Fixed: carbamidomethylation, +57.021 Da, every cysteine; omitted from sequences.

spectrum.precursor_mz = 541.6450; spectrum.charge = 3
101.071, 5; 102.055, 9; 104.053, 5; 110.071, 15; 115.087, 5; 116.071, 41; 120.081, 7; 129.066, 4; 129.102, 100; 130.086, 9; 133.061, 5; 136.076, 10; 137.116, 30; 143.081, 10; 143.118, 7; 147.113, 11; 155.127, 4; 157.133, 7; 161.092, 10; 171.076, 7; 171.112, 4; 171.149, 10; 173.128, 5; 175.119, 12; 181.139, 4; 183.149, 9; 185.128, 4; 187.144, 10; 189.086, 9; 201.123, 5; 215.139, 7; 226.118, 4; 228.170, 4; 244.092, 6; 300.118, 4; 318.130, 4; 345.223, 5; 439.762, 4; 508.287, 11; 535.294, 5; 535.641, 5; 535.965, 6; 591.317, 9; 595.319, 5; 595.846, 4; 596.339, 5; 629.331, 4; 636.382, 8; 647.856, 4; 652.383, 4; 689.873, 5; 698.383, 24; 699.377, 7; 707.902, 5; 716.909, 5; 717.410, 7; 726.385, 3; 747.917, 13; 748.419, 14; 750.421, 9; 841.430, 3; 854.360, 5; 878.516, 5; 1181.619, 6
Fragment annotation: y1+ (175.12) | y3+ (345.22) | y4+ (508.29) | y5+ (636.38) | y6+ (750.42) | y7+ (878.52) | y7++ (439.76) | y10+ (1181.62) | y10++ (591.32) | y11++ (647.86) | y12++ (698.38) | y13++ (747.92) | b2+ (228.17) | y12-NH3++ (689.87) | precursor-H2O+++ (535.64) | precursor-NH3+++ (535.97) | immonium Y (136.08) | y13++ isotope (748.42)
Candidate: KVTLSTDKNKYGIR - 0.99
Modified residues: none
Error: -1.2 ppm
Explained intensity: 26%
Protein: Isoleucine--tRNA ligase, cytoplasmic (IARS1, P41252)
Protein positions: 878-891
Organism: Homo sapiens
Observed mass: 1621.913 Da

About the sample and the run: The sample comes from Homo sapiens. Sample conditions: material: cell lysate; method: SILAC, Q Exactive; silac pair: MCF-10A vs MCF-7. Enzymatic digestion was performed using trypsin. Ions fragmented via HCD.